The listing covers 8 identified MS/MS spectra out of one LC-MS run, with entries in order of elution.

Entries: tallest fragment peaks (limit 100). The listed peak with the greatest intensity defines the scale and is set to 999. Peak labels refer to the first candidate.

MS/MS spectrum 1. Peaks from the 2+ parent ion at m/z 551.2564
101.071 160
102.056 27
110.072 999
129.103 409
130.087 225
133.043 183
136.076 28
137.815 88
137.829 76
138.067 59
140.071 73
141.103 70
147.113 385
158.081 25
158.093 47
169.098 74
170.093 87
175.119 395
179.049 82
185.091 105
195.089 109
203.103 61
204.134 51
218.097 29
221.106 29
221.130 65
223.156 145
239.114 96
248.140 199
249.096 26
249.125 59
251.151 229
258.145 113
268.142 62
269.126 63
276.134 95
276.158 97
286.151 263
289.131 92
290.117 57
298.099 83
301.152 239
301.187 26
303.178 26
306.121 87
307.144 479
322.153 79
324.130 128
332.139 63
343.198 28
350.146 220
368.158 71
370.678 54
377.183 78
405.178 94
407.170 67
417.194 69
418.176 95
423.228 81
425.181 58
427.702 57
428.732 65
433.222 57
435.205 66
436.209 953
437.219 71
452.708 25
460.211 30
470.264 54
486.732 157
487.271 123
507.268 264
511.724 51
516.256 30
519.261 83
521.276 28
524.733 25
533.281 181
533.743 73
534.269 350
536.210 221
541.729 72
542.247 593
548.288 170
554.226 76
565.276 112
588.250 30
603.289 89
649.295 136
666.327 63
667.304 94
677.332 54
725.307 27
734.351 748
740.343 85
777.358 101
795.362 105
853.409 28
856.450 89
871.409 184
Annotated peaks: y1 (147.113) | y2 (307.144) | y3 (435.205) | y4 (548.288) | y5 (677.332) | y6 (734.351) | y7 (871.409) | y7 2+ (436.209) | y8 2+ (486.732) | b3 (368.158) | b4 (425.181) | b5 (554.226) | b6 (667.304) | b7 (795.362) | y1-H2O (129.103) | y1-NH3 (130.087) | y2-H2O (289.131) | y2-NH3 (290.117) | y3-H2O (417.194) | y3-NH3 (418.176) | y7-H2O (853.409) | y7-NH3 2+ (427.702) | b3-H2O (350.146) | b4-H2O (407.170) | b5-H2O (536.210) | b6-H2O (649.295) | b7-H2O (777.358) | a1 (102.056) | a2 (203.103) | parent-H2O 2+ (542.247) | int(HG) (195.089) | int(TH-H2O) (221.106) | int(TH) (239.114) | int(HGE-H2O) (306.121) | int(HGE) (324.130) | Imm-Q (101.071) | Imm-H (110.072) | Imm-C(cam) (133.043)
Match: ETHGELQC(+57.02)K
Certainty: 0.90
PTMs: carbamidomethylation on C8; Precursor error: +5.6 ppm; Explained intensity: 58%; Bonds covered: 8 of 8; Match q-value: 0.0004; Source protein: TBC1 domain family member 10A (TBC1D10A, A0A8V0X4R4); Protein positions: 391-399; Protein's organism: Gallus gallus

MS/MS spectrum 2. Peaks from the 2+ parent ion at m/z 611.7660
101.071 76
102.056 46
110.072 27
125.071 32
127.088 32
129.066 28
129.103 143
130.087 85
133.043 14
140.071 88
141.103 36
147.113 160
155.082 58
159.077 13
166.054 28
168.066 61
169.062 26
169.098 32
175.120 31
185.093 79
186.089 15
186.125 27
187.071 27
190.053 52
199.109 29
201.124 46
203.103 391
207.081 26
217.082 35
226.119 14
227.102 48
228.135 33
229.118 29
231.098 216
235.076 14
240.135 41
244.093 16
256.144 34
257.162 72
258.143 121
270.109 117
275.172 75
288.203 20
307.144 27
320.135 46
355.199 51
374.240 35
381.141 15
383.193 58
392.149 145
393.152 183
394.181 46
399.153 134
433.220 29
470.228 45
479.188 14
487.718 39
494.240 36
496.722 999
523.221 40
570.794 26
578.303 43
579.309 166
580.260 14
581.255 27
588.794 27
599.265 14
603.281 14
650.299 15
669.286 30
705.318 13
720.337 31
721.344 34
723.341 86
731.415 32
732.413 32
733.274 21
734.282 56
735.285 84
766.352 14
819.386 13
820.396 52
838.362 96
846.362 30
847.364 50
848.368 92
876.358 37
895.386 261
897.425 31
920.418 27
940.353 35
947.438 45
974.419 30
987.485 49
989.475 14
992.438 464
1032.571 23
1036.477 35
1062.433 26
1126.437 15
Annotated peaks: y1 (147.113) | y2 (307.144) | y3 (394.181) | y4 (523.221) | y6 (723.341) | y7 (838.362) | y8 (895.386) | y9 (992.438) | y9 2+ (496.722) | b2 (231.098) | y1-H2O (129.103) | y1-NH3 (130.087) | y9-H2O (974.419) | y9-H2O 2+ (487.718) | a2 (203.103) | int(PG-CO) (127.088) | int(PG) (155.082) | int(EP-CO) (199.109) | int(LS) (201.124) | int(SE) (217.082) | int(EP) (227.102) | int(DL) (229.118) | int(PGD) (270.109) | int(PGDL) (383.193) | int(EPGD) (399.153) | int(PGDLS) (470.228) | int(PGDLSE) (599.265) | Imm-E (102.056) | Imm-C(cam) (133.043)
Match: TEPGDLSESC(+57.02)K
Certainty: 0.99
PTMs: carbamidomethylation on C10; Precursor error: -0.7 ppm; Explained intensity: 56%; Bonds covered: 8 of 10; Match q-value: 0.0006; Source protein: E3 ubiquitin-protein ligase TRIM33 (TRIM33, F1P5H8); Protein positions: 806-816; Protein's organism: Gallus gallus

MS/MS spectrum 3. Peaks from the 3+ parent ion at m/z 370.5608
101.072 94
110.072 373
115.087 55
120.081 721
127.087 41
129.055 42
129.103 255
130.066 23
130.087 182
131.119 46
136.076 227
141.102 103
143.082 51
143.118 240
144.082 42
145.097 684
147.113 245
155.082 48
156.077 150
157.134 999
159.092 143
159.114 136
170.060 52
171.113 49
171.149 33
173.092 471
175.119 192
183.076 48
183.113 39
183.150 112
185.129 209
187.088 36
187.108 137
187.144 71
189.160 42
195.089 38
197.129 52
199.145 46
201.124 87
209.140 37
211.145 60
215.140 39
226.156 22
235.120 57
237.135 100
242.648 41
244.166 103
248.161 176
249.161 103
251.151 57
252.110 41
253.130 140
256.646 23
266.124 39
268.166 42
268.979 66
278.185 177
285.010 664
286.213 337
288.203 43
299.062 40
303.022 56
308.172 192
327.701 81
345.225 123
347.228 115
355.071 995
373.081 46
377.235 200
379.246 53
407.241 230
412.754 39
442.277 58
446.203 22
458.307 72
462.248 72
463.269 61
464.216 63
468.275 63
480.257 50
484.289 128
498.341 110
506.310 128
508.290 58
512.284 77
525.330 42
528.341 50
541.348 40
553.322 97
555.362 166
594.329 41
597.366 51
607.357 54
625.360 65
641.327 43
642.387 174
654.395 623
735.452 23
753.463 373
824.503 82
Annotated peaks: y1 (147.113) | y2 (248.161) | y3 (347.228) | y4 (484.289) | y4 2+ (242.648) | y6 (654.395) | y6 2+ (327.701) | y7 (753.463) | y7 2+ (377.235) | y8 (824.503) | y8 2+ (412.754) | b2 (185.129) | y1-H2O (129.103) | y1-NH3 (130.087) | y7-H2O (735.452) | b3-H2O (268.166) | a2 (157.134) | int(GLH) (308.172) | int(VGLH) (407.241) | Imm-H (110.072)
Match: ALTAVGLHVTK
Certainty: 0.99
PTMs: none; Precursor error: +0.1 ppm; Explained intensity: 33%; Bonds covered: 8 of 10; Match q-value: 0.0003; Source protein: Spliceosome associated factor 3, U4/U6 recycling protein (SART3, A0A8V0ZQW6); Protein positions: 168-178; Protein's organism: Gallus gallus

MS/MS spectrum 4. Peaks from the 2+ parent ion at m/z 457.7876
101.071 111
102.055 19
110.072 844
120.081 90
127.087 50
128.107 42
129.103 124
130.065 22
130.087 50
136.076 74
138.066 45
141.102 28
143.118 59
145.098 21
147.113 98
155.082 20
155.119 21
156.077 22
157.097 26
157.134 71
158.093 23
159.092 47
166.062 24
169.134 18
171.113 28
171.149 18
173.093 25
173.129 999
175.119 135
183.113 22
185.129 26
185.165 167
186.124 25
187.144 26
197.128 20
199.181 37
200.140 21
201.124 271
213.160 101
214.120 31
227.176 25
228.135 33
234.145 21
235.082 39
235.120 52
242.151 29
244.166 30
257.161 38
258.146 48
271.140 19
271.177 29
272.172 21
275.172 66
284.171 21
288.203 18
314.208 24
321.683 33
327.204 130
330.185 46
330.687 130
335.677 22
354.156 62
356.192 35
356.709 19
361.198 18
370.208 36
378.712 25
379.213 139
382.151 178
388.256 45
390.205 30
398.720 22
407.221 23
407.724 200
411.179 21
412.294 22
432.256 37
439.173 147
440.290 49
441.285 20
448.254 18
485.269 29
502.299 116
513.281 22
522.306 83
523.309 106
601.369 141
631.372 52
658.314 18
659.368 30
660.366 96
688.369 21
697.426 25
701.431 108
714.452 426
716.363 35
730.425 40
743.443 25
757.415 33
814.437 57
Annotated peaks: y1 (147.113) | y2 (275.172) | y3 (388.256) | y4 (502.299) | y5 (601.369) | y6 (714.452) | b2 (201.124) | b3 (314.208) | y1-H2O (129.103) | y1-NH3 (130.087) | y2-H2O (257.161) | y2-NH3 (258.146) | y4-NH3 (485.269) | y6-NH3 (697.426) | b2-H2O (183.113) | a2 (173.129) | int(LVN) (327.204) | int(NLQ) (356.192) | int(LVNL) (440.290) | Imm-Q (101.071)
Match: TVLVNLQK
Certainty: 0.99
PTMs: none; Precursor error: +1.1 ppm; Explained intensity: 39%; Bonds covered: 6 of 7; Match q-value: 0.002; Source protein: Dipeptidyl peptidase 1 (CTSC, A0A8V0XNR7); Protein positions: 60-67; Protein's organism: Gallus gallus

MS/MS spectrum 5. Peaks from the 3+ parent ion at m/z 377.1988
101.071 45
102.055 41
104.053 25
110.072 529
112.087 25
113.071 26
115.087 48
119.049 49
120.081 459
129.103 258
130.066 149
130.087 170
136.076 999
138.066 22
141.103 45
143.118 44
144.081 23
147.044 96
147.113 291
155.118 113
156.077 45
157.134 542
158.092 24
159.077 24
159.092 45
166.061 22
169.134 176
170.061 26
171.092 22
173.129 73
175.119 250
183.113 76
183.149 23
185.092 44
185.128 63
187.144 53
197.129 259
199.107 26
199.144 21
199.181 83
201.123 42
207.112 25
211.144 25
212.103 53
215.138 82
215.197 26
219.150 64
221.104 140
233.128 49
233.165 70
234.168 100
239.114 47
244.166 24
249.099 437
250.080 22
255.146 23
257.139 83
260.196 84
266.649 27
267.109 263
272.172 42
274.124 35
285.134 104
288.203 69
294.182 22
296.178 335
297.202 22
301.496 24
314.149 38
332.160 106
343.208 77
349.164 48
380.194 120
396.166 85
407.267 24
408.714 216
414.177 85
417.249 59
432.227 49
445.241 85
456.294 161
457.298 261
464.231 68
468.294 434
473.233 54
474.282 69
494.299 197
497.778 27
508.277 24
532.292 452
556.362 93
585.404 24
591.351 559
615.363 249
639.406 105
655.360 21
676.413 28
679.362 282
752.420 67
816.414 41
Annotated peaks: y1 (175.119) | y2 (288.203) | y4 (532.292) | y4 2+ (266.649) | y5 (679.362) | y6 (816.414) | y6 2+ (408.714) | y7 2+ (473.233) | b2 (185.128) | y1-NH3 (158.092) | y4-CH4SO (468.294) | y5-CH4SO (615.363) | y6-CH4SO (752.420) | y7-H2O 2+ (464.231) | a2 (157.134) | int(LEH) (380.194) | int(EHF-H2O) (396.166) | int(EHF) (414.177) | Imm-E (102.055) | Imm-M (104.053) | Imm-H (110.072) | Imm-R-NH3 (112.087) | Imm-F (120.081)
Match: ALEHFPM(+15.99)LR
Certainty: 0.99
PTMs: oxidation on M7; Precursor error: -0.4 ppm; Explained intensity: 35%; Bonds covered: 6 of 8; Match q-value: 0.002; Source protein: Glycerol-3-phosphate dehydrogenase (GPD2, F1NCA2); Protein positions: 200-208; Protein's organism: Gallus gallus

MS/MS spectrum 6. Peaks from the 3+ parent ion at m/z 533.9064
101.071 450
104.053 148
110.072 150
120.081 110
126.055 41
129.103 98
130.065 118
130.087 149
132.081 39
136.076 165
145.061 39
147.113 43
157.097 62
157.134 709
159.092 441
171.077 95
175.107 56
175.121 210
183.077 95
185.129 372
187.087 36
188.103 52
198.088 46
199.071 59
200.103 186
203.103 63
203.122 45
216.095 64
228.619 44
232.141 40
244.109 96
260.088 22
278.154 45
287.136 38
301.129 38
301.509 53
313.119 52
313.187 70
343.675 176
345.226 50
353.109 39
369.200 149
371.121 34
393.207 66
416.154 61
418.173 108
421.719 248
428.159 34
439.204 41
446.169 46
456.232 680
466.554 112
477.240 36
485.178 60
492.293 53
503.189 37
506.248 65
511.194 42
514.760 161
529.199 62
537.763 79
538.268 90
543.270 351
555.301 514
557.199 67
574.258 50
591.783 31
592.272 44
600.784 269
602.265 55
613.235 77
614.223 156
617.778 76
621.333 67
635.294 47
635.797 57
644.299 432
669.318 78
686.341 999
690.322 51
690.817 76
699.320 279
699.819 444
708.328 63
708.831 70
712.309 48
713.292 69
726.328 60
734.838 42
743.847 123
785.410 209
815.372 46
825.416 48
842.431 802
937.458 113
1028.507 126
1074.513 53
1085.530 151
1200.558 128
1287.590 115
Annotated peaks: y1 (175.121) | y2 (232.141) | y3 (345.226) | y4 (492.293) | y5 (621.333) | y8 (937.458) | y9 (1074.513) | y9 2+ (537.763) | y10 2+ (617.778) | y11 2+ (699.320) | b2 (203.103) | b12 2+ (713.292) | a2 (175.107) | Imm-Q (101.071) | Imm-M (104.053) | Imm-H (110.072) | Imm-F (120.081) | Imm-Y (136.076) | y9 2+ isotope (538.268) | y11 2+ isotope (699.819)
Match: TTYC(+57.02)HGMQEFLGR
Certainty: 0.90
PTMs: carbamidomethylation on C4; Precursor error: +0.2 ppm; Explained intensity: 20%; Bonds covered: 9 of 12; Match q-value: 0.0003; Source protein: GPN-loop GTPase 2 (GPN2, A0A8V0YC06); Protein positions: 26-38; Protein's organism: Gallus gallus

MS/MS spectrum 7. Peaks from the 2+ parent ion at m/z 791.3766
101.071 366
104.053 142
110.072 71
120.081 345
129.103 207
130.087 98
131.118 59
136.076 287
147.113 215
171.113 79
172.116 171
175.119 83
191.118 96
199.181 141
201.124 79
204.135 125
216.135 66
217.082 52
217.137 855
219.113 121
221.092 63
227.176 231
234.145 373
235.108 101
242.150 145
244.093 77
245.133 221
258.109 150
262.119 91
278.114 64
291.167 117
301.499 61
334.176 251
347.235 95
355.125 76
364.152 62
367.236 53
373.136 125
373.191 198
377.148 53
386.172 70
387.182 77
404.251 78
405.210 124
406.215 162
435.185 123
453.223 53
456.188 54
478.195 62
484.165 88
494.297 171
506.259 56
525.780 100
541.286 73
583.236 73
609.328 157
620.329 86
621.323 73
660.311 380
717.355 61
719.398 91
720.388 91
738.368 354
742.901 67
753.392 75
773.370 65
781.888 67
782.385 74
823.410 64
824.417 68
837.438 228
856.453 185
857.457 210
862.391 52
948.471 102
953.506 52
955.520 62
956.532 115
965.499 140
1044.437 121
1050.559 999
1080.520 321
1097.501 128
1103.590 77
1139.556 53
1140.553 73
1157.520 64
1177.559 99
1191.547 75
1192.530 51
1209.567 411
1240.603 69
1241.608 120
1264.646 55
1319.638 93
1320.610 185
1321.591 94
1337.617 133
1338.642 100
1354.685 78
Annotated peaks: y1 (147.113) | y2 (234.145) | y4 (494.297) | y5 (609.328) | y6 (738.368) | y7 (837.438) | y8 (965.499) | y9 (1080.520) | y10 (1209.567) | y11 (1337.617) | b2 (245.133) | b3 (373.191) | y1-H2O (129.103) | y1-NH3 (130.087) | y2-H2O (216.135) | y8-NH3 (948.471) | y10-H2O (1191.547) | y10-NH3 (1192.530) | y11-NH3 (1320.610) | y11-H2O 2+ (660.311) | a2 (217.137) | int(QED-H2O) (355.125) | int(QED) (373.136) | Imm-Q (101.071) | Imm-M (104.053) | Imm-F (120.081)
Match: MLQEDQVEDFISK
Certainty: 0.99
PTMs: none; Precursor error: -0.4 ppm; Explained intensity: 43%; Bonds covered: 10 of 12; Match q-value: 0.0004; Source protein: UTP6, small subunit processome component (UTP6, A0A8V1APC1); Protein positions: 592-604; Protein's organism: Gallus gallus

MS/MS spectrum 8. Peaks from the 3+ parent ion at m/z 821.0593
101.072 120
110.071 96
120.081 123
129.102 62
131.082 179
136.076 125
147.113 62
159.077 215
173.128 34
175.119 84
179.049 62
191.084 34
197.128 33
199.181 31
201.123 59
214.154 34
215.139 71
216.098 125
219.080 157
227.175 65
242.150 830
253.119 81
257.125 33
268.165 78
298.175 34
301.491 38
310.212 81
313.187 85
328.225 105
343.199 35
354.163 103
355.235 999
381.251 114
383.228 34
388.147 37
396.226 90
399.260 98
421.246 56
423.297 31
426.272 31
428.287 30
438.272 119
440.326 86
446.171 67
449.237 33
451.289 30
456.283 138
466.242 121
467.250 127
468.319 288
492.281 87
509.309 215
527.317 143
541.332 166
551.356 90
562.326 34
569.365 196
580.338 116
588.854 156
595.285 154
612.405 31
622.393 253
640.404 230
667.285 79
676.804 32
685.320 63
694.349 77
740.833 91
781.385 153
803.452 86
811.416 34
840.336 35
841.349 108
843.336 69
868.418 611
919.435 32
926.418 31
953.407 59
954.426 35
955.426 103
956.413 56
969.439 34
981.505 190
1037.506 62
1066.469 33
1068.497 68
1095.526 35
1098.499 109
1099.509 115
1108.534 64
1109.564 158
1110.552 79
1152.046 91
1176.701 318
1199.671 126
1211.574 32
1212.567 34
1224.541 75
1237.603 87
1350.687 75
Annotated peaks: y1 (175.119) | y4 (466.242) | y5 (595.285) | y6 (694.349) | y7 (781.385) | y8 (868.418) | y9 (981.505) | y10 (1109.564) | y18 2+ (1037.506) | y21 2+ (1152.046) | b2 (159.077) | b3 (216.098) | b5 (388.147) | b12 (1224.541) | b13 2+ (676.804) | b14 2+ (740.833) | a2 (131.082) | int(ILQ) (355.235) | Imm-Q (101.072) | Imm-H (110.071) | Imm-Y (136.076)
Match: SAGGDGQQC(+57.02)HILQQISSVEGAYR
Certainty: 0.99
PTMs: carbamidomethylation on C9; Precursor error: +4.4 ppm; Explained intensity: 34%; Bonds covered: 12 of 22; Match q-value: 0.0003; Source protein: Signal transducer and activator of transcription (STAT6, A0A8V1A4W2); Protein positions: 202-224; Protein's organism: Gallus gallus

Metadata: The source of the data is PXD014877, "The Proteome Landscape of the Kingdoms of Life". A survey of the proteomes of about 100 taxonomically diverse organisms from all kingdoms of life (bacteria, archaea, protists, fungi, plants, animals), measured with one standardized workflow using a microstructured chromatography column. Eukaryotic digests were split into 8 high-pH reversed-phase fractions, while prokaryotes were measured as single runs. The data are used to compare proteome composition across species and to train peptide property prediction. Sample conditions: organism: Gallus gallus; fraction: high-pH fraction 7. Proteins were proteolysed with trypsin. MS2 spectra: HCD, acquired on Q Exactive.